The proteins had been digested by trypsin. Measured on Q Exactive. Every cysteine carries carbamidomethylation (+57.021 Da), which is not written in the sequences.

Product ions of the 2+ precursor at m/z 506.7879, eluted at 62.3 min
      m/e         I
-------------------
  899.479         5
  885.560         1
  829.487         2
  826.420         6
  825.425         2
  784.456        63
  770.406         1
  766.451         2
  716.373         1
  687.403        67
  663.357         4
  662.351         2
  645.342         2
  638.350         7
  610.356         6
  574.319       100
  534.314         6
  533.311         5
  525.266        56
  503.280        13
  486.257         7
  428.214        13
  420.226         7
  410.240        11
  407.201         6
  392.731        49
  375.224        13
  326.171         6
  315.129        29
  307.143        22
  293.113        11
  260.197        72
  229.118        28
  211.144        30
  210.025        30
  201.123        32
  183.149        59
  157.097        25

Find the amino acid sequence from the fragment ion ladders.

The neutral mass calculated from the precursor m/z 506.7879 and charge 2+ is 1011.561 Da.

y series, read from the C-terminus, starting from water plus a proton (19.018):
y2 260.197: +241.179 = a mass that would fit K + L/I
y3 375.224: +115.027 = D
y4 503.280: +128.056 = Q
y5 574.319: +71.039 = A
y6 687.403: +113.084 = L/I
y7 784.456: +97.053 = P
y8 899.479: +115.023 = D
Delta (MH+ - last y): 113.09 = L/I

The b ions, taken from the N-terminus, build up from a proton (1.007):
b2 229.118: +228.111 = a mass that would fit D + L/I, or E + V, or M + P
b3 326.171: +97.053 = P
b? 638.350: +312.179 = a stretch of undetermined residues
Last b ion to whole peptide (MH+, less water): 356.21 = a stretch of undetermined residues

That gives LDPLAQD[241.179]; these steps do not settle the rest. Any L could be I.

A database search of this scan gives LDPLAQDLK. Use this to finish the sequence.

The gap of 241.179 is LK, calculated 241.179.
Peptide mass: 1011.560 Da (calculated).

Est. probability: 0.99
Matched peaks: y5 574.319; y2 260.197; y6 687.403; y7 784.456; int. PL-CO 183.149; int. PLAQD 525.266; y7++ 392.731; a2 201.123; int. PL 211.144; int. AQD 315.129; b2 229.118; y3 375.224; y4 503.280; int. LAQD 428.214; int. PLAQ 410.240; y4-NH3 486.257; b6 638.350; b3 326.171; a6 610.356; y8 899.479; y7-H2O 766.451